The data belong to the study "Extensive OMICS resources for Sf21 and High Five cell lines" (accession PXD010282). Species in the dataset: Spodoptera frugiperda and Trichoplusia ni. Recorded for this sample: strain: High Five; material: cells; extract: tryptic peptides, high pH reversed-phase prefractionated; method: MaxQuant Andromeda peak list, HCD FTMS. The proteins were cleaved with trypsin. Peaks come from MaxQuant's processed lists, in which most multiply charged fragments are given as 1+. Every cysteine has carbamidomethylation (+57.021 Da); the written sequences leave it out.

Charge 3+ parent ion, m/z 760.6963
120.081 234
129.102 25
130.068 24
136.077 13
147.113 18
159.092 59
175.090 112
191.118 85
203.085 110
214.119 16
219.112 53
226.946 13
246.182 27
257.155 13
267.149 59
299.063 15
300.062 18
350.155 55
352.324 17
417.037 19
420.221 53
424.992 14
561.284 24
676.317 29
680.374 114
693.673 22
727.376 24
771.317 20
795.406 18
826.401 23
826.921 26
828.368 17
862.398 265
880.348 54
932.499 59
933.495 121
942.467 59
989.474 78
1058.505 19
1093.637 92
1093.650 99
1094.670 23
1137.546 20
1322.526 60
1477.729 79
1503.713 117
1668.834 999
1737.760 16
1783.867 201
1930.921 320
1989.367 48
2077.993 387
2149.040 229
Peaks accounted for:
immonium F 120.08
a2+ 175.09
internal AF-CO 191.12
b2+ 203.09
internal AF 219.11
b3+ 350.16
y4+ 420.22
y6+ 680.37
internal PTRKED 727.38
y7+ 795.41
y14-NH3++ 826.40
y8+ 942.47
y14+ 1668.83
y15+ 1783.87
y16+ 1930.92
y17+ 2077.99
y18+ 2149.04
Candidate peptides:
1. MAFFDPTRKEDFDFISGTR: 0.99
Chemical formula: C103H150N26O31S; Calculated mass: 2279.0681 Da; Explained intensity: 65%; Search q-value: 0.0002; Precursor neutral mass: 2279.067 Da